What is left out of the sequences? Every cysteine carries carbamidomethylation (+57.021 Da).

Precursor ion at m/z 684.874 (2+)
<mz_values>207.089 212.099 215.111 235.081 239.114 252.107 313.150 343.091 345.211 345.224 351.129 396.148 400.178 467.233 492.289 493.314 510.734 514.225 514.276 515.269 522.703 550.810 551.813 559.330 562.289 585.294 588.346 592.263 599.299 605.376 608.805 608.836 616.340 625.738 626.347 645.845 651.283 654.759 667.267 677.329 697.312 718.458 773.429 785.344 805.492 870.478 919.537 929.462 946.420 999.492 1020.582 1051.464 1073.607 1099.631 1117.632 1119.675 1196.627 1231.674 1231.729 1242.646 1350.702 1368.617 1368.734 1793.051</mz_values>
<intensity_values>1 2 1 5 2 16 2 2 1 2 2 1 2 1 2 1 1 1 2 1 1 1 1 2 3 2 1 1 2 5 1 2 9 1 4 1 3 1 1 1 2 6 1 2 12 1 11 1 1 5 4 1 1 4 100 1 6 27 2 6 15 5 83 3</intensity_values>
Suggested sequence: HNPTNSILFLGR - near certain
Mods: none; Theoretical neutral mass: 1367.7310 Da; Share of listed intensity explained: 76%; Bonds covered: 9 of 11; Precursor neutral mass: 1367.733 Da
Fragment matches:
345.22	y3
492.29	y4
605.38	y5
718.46	y6
805.49	y7
919.54	y8
1020.58	y9
1117.63	y10
1231.67	y11
616.34	y11++
252.11	b2
651.28	b6
215.11	y2-NH3
588.35	y5-NH3
1099.63	y10-H2O
550.81	y10-NH3++
235.08	b2-NH3
1368.73	prec
313.15	NPT internal
626.35	PTNSIL internal

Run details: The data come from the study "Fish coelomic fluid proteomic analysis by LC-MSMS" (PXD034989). Cleavage enzyme: trypsin. The mass spectrometer was timsTOF Pro.